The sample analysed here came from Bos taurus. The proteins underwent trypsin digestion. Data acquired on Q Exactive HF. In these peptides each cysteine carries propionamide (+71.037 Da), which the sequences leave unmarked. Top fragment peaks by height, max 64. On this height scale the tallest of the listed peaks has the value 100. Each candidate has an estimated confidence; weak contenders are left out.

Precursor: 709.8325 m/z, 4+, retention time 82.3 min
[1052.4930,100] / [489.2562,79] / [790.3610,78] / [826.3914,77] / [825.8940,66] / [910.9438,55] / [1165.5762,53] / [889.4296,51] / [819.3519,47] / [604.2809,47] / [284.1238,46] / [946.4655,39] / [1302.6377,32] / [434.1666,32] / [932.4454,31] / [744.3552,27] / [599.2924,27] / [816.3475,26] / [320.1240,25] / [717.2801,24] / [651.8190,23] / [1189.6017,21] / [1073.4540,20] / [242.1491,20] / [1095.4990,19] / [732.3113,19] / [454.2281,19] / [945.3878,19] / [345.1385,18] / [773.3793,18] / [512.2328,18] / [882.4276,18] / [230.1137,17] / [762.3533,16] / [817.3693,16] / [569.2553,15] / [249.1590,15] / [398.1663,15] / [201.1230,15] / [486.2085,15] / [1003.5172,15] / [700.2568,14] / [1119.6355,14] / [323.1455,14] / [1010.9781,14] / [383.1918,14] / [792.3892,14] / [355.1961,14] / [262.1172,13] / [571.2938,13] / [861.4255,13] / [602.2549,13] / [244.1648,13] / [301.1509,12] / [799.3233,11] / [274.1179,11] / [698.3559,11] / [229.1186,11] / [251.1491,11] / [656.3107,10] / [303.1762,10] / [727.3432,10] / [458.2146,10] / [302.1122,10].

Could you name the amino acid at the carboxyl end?
Arginine, written R.

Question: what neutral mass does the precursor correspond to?
Multiplying (m/z − 1.00728) by 4 gives a neutral mass of 2835.301 Da.

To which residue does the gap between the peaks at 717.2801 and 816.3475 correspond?
Subtraction gives 99.0674, which matches the residue mass of valine (V) (99.0684).

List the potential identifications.
DGFNPADVEAGLYGQHLYVWDWQR [99%]

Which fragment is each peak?
- internal VE-CO, 201.1230
- internal VE, 229.1186
- internal AGL, 242.1491
- internal HL, 251.1491
- internal FN, 262.1172
- internal PAD, 284.1238
- b3-H2O, 302.1122
- y2, 303.1762
- b3, 320.1240
- internal GQH, 323.1455
- internal PADV, 383.1918
- internal NPAD, 398.1663
- b4, 434.1666
- internal YGQH, 486.2085
- y3, 489.2562
- internal PADVE, 512.2328
- b6, 602.2549
- y4, 604.2809
- y9^2, 651.8190
- b7-NH3, 700.2568
- b7, 717.2801
- y11^2, 744.3552
- y5, 790.3610
- b8-NH3, 799.3233
- b8, 816.3475
- y12-NH3^2, 817.3693
- y12^2, 825.8940
- y12^2 iso1, 826.3914
- y13^2, 882.4276
- y6, 889.4296
- y14^2, 910.9438
- b9, 945.3878
- y15^2, 946.4655
- y16^2, 1010.9781
- y7, 1052.4930
- b11, 1073.4540
- y8, 1165.5762
- y9, 1302.6377